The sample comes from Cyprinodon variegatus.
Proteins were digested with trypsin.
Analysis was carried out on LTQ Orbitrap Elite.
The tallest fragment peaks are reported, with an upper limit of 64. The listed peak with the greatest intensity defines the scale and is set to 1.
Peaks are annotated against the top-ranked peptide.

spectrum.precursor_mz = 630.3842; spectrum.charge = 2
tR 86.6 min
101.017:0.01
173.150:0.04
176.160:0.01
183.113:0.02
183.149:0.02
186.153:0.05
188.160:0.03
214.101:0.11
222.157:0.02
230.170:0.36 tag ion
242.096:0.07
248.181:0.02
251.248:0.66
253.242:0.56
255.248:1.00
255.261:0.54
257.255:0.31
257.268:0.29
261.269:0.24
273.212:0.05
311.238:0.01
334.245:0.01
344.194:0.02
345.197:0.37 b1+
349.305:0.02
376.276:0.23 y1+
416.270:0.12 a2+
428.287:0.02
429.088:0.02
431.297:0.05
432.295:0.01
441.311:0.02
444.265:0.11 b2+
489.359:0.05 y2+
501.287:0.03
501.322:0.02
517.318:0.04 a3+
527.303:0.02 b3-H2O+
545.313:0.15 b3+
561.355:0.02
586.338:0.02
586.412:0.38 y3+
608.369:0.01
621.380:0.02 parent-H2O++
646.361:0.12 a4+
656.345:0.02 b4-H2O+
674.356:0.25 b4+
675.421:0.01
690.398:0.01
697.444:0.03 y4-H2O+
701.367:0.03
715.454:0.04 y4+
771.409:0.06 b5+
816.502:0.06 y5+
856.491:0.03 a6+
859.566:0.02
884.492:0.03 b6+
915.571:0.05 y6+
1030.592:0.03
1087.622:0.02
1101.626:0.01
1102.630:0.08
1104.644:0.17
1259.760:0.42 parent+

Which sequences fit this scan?
(tmt)-DVTEPLK(tmt), probability 99%

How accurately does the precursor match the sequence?
The mass error is 0.0 ppm, as the calculated m/z is 630.3842.

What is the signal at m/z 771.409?
The ion observed at m/z 771.409 is b5+. It represents the first 5 residues (DVTEP), charge 1+.

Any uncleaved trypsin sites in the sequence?
The peptide contains none.

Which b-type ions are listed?
b1, b2, b3, b4, b5 and b6.